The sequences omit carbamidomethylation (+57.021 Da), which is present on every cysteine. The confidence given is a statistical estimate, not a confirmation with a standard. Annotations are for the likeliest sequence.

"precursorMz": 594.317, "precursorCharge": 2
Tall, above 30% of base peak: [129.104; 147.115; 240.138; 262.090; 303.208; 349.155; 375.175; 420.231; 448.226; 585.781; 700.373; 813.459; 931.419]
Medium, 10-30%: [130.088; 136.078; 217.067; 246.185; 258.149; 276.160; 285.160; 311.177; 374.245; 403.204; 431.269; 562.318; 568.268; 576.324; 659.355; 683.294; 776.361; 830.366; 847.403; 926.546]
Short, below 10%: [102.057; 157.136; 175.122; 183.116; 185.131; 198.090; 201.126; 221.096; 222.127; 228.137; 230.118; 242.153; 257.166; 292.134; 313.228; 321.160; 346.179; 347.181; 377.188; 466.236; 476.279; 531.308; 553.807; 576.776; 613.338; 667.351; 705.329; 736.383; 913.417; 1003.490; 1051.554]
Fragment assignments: 147.115 is y1; 276.160 is y2; 476.279 is y4; 613.338 is y5; 700.373 is y6; 813.459 is y7; 926.546 is y8; 262.090 is b2; 375.175 is b3; 129.104 is y1-18; 130.088 is y1-17; 258.149 is y2-18; 198.090 is b2-64; 311.177 is b3-64; 448.226 is b8-17^2; 347.181 is a3; 562.318 is precursor-64^2; 102.057 is imm(E)
Interpretation: M[+15.9949]NIISHTVEK (prob. 0.99)
PTMs: oxidation on M1 | Elemental formula: C50H86N14O17S | Bond coverage: 7 of 9
Likely co-fragmented peptide: EKTFDYEEK (2+), giving 568.268 is y4; 683.294 is y5; 830.366 is y6; 931.419 is y7

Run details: Conditions of this sample: material: bacterial cells; medium: meat simulation medium; time: exponential growth phase. Protease used: trypsin. The mass spectrometer used was Q Exactive HF-X, with HCD as the fragmentation method.